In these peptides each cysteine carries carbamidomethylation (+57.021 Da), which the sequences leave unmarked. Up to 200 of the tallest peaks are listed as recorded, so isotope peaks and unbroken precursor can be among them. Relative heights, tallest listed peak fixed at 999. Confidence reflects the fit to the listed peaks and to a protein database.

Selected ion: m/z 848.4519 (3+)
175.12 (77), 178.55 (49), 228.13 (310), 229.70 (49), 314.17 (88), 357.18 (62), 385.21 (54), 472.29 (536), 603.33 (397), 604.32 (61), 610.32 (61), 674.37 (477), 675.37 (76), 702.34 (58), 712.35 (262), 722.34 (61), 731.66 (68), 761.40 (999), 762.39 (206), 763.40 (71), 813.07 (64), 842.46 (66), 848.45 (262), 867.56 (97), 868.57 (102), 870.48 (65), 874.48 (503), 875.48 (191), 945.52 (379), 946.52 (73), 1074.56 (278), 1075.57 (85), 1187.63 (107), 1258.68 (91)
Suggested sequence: VQESLAK[+114.0429]STQVALEALSAMPTVR
Confidence in the match: 99%
Modifications: a diglycine remnant of ubiquitin on K7; Matched intensity: 75%; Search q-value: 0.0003; Organism: Mus musculus; Residues whose order the peaks leave open: V1-Q2, S4-K7, S8-V11, P20-V22
Annotation:
m/z 761.40: y7+
m/z 472.29: y4+
m/z 874.48: y8+
m/z 674.37: y6+
m/z 603.33: y5+
m/z 945.52: y9+
m/z 228.13: b2+
m/z 1074.56: y10+
m/z 875.48: y8+ 13C
m/z 1187.63: y11+
m/z 1258.68: y12+
m/z 314.17: internal ALE
m/z 175.12: y1+
m/z 675.37: y6+ 13C
m/z 842.46: prec-H2O+++
m/z 870.48: b7+
m/z 357.18: b3+
m/z 610.32: b6-H2O+
m/z 385.21: internal ALEA

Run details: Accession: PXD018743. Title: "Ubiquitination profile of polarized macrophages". Material from Mus musculus was analysed. Sample conditions: material: macrophages; treatment: vehicle (PBS); extract: K-ε-GG ubiquitin remnant peptide enrichment. Protein cleavage by trypsin. Fragmentation by HCD; spectra measured on Q Exactive.